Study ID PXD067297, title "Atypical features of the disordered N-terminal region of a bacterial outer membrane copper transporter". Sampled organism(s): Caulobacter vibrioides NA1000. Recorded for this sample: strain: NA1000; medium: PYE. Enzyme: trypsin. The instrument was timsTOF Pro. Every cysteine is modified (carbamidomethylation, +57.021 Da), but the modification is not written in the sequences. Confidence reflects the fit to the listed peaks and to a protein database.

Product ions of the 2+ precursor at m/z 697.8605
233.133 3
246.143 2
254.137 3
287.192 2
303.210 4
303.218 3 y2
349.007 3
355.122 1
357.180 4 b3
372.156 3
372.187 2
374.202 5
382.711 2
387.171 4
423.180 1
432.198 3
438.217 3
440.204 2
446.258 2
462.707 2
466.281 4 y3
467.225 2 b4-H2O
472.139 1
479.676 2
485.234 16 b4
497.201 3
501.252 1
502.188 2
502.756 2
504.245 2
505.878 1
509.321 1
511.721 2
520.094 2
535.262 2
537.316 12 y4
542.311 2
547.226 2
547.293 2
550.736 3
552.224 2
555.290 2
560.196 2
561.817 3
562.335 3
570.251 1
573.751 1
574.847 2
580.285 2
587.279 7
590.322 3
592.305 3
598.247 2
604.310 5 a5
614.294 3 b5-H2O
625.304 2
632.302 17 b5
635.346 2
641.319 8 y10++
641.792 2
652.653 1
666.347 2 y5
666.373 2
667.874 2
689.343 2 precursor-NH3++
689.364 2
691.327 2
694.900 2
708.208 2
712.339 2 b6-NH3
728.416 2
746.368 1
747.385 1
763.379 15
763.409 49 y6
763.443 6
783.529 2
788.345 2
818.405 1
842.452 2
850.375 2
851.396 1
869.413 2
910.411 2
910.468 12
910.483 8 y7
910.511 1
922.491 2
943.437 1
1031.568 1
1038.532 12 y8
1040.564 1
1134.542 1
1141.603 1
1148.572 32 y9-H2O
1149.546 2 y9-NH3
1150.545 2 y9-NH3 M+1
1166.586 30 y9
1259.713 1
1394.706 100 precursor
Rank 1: LDQQFPEAYKR, probability 99%
Modifications: none; Calculated monoisotopic mass: 1393.6990 Da; Precursor mass error: +5.3 ppm; Share of listed intensity explained: 62%; Bond coverage: 9 of 10; Species: Caulobacter vibrioides; Observed mass: 1393.706 Da